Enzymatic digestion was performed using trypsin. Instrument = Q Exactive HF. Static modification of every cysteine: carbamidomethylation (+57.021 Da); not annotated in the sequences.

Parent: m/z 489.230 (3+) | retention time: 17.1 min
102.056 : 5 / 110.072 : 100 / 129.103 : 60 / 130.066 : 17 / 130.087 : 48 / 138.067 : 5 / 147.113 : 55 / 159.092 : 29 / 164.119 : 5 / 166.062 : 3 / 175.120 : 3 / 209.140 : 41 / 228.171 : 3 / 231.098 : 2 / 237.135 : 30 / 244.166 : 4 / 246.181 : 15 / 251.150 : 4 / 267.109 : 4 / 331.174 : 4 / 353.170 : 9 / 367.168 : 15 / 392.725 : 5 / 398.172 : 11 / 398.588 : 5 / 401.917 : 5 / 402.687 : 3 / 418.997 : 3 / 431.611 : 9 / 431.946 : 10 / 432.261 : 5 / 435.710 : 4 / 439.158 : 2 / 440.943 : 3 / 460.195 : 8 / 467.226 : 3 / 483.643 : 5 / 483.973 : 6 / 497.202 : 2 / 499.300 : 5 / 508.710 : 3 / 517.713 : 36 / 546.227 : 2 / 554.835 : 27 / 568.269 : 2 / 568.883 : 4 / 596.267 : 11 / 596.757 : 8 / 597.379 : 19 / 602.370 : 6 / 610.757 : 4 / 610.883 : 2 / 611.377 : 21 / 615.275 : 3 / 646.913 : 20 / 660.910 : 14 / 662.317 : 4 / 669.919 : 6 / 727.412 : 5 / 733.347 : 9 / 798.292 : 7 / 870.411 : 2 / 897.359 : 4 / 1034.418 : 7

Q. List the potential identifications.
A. HVTEEHADDWVK
P(correct): 0.99

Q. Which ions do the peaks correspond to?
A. E immonium (102.056), H immonium (110.072), y1-H2O+ (129.103), y1-NH3+ (130.087), y1+ (147.113), W immonium (159.092), a2+ (209.140), y2-H2O+ (228.171), internal TE (231.098), b2+ (237.135), y2+ (246.181), internal EH (267.109), b6++ (367.168), b7++ (402.687), y3+ (432.261), y7++ (435.710), internal HADD (439.158), b8++ (460.195), b4+ (467.226), internal TEEH (497.202), b9-H2O++ (508.710), b9++ (517.713), b5+ (596.267), b10++ (610.757), y10++ (615.275), y5+ (662.317), y6+ (733.347), y7+ (870.411), b9+ (1034.418)

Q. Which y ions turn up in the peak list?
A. y1, y2, y3, y5, y6, y7 and y10.

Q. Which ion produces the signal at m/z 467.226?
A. m/z 467.226 is identified as b4+, representing the first 4 residues (HVTE), charge 1+.

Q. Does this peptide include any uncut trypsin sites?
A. No missed cleavages.

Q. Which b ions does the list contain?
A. b2, b4, b5, b6, b7, b8, b9 and b10.